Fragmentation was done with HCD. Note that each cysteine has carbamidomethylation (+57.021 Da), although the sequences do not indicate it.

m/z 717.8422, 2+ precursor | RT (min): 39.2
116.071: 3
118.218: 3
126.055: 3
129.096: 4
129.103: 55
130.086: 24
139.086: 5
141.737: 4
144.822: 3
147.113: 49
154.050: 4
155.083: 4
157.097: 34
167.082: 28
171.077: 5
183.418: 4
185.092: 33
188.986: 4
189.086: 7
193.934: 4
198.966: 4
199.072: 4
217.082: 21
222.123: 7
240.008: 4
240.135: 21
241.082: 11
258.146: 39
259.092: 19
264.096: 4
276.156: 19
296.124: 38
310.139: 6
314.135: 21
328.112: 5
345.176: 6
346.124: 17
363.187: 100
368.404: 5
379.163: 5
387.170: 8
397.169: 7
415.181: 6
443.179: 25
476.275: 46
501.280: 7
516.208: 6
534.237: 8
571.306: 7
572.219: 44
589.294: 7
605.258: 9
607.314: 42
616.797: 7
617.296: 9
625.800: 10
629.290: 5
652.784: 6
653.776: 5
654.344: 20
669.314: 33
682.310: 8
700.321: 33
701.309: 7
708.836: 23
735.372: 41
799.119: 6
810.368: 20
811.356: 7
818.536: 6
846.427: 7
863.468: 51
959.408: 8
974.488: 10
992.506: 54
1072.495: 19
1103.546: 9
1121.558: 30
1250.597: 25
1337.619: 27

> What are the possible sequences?
PSEEEKQMLSEK (confidence 99%)

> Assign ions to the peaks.
147.11 y(1), 276.16 y(2), 363.19 y(3), 476.28 y(4), 607.31 y(5), 735.37 y(6), 863.47 y(7), 992.51 y(8), 1121.56 y(9), 1250.60 y(10), 625.80 y(10) 2+, 1337.62 y(11), 669.31 y(11) 2+, 185.09 b(2), 314.14 b(3), 443.18 b(4), 572.22 b(5), 700.32 b(6), 959.41 b(8), 1072.50 b(9), 129.10 y(1)-H2O, 130.09 y(1)-NH3, 258.15 y(2)-H2O, 345.18 y(3)-H2O, 589.29 y(5)-H2O, 846.43 y(7)-NH3, 974.49 y(8)-H2O, 1103.55 y(9)-H2O, 616.80 y(10)-H2O 2+, 617.30 y(10)-NH3 2+, 167.08 b(2)-H2O, 296.12 b(3)-H2O, 682.31 b(6)-H2O, 810.37 b(7)-H2O, 811.36 b(7)-NH3, 157.10 a(2), 415.18 a(4), 708.84 precursor-H2O 2+, 189.09 internal-SE-CO, 199.07 internal-SE-H2O, 217.08 internal-SE, 241.08 internal-EE-H2O, 259.09 internal-EE, 328.11 internal-SEE-H2O, 346.12 internal-SEE

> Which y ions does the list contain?
y1, y2, y3, y4, y5, y6, y7, y8, y9, y10 and y11.

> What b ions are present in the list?
b2, b3, b4, b5, b6, b8 and b9.